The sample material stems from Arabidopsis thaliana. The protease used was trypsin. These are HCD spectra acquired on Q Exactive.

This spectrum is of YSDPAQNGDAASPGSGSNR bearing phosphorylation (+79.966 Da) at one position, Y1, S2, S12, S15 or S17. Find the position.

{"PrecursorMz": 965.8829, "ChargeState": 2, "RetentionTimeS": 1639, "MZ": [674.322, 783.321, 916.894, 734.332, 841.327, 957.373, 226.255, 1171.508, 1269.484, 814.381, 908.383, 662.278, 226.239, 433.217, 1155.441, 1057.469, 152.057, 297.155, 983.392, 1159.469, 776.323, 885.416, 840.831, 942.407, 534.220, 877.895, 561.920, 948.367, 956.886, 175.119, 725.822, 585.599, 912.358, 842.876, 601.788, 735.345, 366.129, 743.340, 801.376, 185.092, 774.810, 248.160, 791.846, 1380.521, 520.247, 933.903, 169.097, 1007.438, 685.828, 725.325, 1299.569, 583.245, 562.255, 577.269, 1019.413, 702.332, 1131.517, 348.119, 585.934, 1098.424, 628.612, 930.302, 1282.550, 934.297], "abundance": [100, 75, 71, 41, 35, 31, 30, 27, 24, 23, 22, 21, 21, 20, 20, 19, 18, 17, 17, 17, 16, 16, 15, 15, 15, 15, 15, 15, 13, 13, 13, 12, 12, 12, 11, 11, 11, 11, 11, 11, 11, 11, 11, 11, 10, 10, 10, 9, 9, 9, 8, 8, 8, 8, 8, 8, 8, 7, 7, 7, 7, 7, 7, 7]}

The position is S12, as in YSDPAQNGDAAS(ph)PGSGSNR. Looking at y5 at 520.247, y6 at 577.269 and y7 at 674.322, the match is with S12, not with S15. Ion evidence (y4 at 433.217, y5 at 520.247 and y7 at 674.322) fits S12, not S17. The signal assigned to y16^2 at 783.321, y8 at 841.327 and y13 at 1269.484 is compatible with S12 and not with S2.

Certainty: 99%
Fragment annotation: 674.322 = y7, 783.321 = y16^2, 916.894 = parent-H3PO4^2, 734.332 = y16-H3PO4^2, 841.327 = y8, 957.373 = parent-NH3^2, 1171.508 = y13-H3PO4, 1269.484 = y13, 814.381 = y9-H3PO4, 662.278 = b6, 433.217 = y4, 1155.441 = y12, 1057.469 = y12-H3PO4, 297.155 = internal-PAQ, 983.392 = y10, 1159.469 = b12-H3PO4, 776.323 = b7, 885.416 = y10-H3PO4, 840.831 = y17^2, 534.220 = b5, 948.367 = b9, 956.886 = parent-H2O^2, 175.119 = y1, 912.358 = y9, 366.129 = b3, 743.340 = y8-H3PO4, 774.810 = y16-NH3^2, 791.846 = y17-H3PO4^2, 1380.521 = y14-NH3, 520.247 = y5, 169.097 = internal-PA, 1299.569 = y14-H3PO4, 583.245 = internal-PAQNGD, 577.269 = y6, 1019.413 = b10, 348.119 = b3-H2O, 1098.424 = y11